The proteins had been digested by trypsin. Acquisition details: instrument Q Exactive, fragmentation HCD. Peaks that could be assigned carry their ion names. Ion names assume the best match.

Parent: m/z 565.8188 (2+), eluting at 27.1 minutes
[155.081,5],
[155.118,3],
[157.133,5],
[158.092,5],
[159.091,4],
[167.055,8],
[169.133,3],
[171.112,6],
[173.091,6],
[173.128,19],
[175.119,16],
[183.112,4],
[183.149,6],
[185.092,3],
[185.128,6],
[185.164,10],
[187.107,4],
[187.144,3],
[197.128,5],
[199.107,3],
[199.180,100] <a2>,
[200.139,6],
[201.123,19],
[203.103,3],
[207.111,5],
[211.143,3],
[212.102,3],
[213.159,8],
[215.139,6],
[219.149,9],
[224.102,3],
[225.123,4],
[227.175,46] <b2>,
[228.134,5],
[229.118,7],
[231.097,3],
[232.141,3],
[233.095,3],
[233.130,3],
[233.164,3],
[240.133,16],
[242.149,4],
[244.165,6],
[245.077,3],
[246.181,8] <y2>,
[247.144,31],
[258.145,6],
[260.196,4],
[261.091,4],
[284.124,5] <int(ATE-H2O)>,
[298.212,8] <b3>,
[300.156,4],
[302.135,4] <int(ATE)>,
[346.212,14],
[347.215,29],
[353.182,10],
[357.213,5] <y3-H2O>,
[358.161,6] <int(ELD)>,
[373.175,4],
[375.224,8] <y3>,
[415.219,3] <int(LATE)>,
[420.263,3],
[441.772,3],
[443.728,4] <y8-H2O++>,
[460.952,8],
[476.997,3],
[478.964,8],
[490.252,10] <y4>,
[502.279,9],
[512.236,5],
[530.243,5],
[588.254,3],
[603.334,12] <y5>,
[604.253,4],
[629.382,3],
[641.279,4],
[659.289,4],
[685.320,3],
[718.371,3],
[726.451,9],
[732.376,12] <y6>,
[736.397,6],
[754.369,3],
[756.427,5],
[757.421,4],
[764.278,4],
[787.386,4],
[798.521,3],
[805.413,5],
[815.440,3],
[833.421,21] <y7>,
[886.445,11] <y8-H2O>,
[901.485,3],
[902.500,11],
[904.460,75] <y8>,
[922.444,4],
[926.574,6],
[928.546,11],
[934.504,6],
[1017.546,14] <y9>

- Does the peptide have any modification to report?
  Negative.

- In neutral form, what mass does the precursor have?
  1129.623 Da = 2 × (m/z − 1.00728).

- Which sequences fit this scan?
  LLATELDEKV 99%

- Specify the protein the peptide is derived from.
  UDP-galactose transporter 2-like (LOC104244265, A0A1U7Y7P1, Nicotiana sylvestris), residues 329 to 338 (shared; other genes: 1).

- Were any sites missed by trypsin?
  The missed-cleavage count is 1, with no cut after K9.